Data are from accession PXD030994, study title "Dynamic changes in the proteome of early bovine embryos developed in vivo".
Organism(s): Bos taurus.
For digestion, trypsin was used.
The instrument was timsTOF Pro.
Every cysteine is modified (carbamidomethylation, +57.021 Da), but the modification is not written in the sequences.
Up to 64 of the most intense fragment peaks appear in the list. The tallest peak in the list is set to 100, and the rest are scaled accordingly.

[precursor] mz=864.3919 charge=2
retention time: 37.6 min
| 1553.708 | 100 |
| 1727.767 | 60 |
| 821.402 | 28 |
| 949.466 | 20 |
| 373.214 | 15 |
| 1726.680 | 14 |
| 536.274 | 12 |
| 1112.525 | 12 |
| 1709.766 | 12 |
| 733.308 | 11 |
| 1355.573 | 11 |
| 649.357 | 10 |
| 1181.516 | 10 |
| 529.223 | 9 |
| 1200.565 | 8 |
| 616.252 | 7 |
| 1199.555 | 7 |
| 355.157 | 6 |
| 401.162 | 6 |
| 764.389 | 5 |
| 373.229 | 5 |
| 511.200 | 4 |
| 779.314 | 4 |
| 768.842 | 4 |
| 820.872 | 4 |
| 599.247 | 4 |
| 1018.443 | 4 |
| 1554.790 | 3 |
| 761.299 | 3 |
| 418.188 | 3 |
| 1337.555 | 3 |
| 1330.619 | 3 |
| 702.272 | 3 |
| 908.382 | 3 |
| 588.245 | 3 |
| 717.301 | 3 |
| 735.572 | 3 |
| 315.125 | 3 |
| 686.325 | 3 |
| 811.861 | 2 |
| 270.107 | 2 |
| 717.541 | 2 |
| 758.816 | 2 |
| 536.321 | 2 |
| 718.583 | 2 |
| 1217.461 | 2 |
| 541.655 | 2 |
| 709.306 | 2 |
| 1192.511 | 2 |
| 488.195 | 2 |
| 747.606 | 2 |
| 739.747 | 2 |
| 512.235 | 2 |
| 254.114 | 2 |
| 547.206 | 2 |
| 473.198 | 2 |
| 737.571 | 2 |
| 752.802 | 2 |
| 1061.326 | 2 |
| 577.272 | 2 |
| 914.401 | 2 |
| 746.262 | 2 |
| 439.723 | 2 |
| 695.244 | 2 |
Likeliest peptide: SSPEQSYQGDLYPTR
Estimated confidence: firm, 99%
Modifications: none | Elemental formula: C74H110N20O28 | Mass error: -6.1 ppm | Share of listed intensity explained: 74% | Bond coverage: 11 of 14 | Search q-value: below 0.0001 | Protein match: G-protein coupled receptor family C group 5 member C (GPRC5C, Q2YDG0)
Explained peaks: 373.214 -> y3 | 536.274 -> y4 | 649.357 -> y5 | 764.389 -> y6 | 821.402 -> y7 | 949.466 -> y8 | 1112.525 -> y9 | 1199.555 -> y10 | 1553.708 -> y13 | 820.872 -> y14(2+) | 401.162 -> b4 | 529.223 -> b5 | 616.252 -> b6 | 779.314 -> b7 | 1192.511 -> b11 | 1355.573 -> b12 | 768.842 -> y13-17(2+) | 811.861 -> y14-18(2+) | 254.114 -> b3-18 | 761.299 -> b7-18 | 1337.555 -> b12-18 | 1727.767 -> parent | 355.157 -> int PEQ | 733.308 -> int PEQSYQ | 1200.565 -> y10 iso1